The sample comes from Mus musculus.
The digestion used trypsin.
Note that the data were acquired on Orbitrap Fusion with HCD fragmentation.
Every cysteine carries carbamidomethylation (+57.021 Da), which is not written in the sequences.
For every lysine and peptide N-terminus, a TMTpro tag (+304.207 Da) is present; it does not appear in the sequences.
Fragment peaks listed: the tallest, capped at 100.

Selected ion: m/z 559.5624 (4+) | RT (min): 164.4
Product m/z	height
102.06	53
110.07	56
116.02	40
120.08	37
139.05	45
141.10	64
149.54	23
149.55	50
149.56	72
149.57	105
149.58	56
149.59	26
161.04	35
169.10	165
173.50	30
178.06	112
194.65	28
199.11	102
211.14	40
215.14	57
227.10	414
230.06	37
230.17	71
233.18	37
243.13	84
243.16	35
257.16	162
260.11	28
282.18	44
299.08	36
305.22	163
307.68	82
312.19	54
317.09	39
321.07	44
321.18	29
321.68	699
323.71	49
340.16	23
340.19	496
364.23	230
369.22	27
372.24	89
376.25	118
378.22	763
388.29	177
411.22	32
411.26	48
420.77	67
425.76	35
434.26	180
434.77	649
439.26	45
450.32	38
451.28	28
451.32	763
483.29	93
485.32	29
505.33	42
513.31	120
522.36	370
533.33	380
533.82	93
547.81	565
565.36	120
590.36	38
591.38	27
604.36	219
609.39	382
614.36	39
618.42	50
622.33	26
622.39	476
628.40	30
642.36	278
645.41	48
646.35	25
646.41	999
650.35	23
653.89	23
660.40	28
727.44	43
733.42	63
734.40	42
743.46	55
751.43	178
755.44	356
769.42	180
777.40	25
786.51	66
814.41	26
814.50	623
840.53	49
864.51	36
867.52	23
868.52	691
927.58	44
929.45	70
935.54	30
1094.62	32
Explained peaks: 451.32 y1 +K, 522.36 y2 +A, 609.39 y3 +S, 769.42 y4 +C, 929.45 y5 +C, 376.25 b1 +A, 513.31 b2 +H, 257.16 b2 2+, 642.36 b3 +E, 321.68 b3 2+, 755.44 b4 +I, 378.22 b4 2+, 868.52 b5 +L, 434.77 b5 2+, 483.29 b6 2+ +P, 1094.62 b7 +E, 547.81 b7 2+, 604.36 b8 2+ +L, 653.89 b9 2+ +V, 505.33 y2-NH3, 591.38 y3-H2O, 369.22 b4-H2O 2+, 425.76 b5-H2O 2+, 485.32 a2, 614.36 a3, 727.44 a4, 840.53 a5, 199.11 internal PE-CO, 211.14 internal LP, 215.14 internal EI-CO, 227.10 internal PE, 243.13 internal EI, 260.11 internal VC, 321.07 internal CC, 340.19 internal LPE, 439.26 internal PELV, 102.06 Imm-E, 110.07 Imm-H, 305.22 whole tag
Candidate: AHEILPELVCCSAK
Estimated probability: 90%
Modified residues: only the fixed ones
Calculated mass: 2234.2048 Da
Mass error: +7.0 ppm
Bonds covered: 13 of 13
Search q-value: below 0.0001
Measured neutral mass: 2234.220 Da